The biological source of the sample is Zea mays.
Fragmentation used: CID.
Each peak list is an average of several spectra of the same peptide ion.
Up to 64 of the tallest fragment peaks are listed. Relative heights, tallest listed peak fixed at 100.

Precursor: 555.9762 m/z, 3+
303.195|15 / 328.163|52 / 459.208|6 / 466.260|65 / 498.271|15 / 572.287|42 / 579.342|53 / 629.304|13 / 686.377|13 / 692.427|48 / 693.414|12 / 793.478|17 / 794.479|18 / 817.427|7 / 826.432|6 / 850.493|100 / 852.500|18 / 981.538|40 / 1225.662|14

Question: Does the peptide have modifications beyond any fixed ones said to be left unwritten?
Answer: No reportable modification.

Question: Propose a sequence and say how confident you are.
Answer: MIPVMLMGTLLYGVK, almost certain

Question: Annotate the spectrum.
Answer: y3 303.195; internal PVM 328.163; y4 466.260; b5 572.287; y5 579.342; internal PVMLMG 629.304; y6 692.427; y7 793.478; y8 850.493; y9 981.538; y11 1225.662

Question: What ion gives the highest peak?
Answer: At m/z 850.493 the ion is y8, which denotes the last 8 residues (GTLLYGVK), charge 1+.

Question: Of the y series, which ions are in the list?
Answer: y3, y4, y5, y6, y7, y8, y9 and y11.

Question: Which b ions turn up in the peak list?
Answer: b5.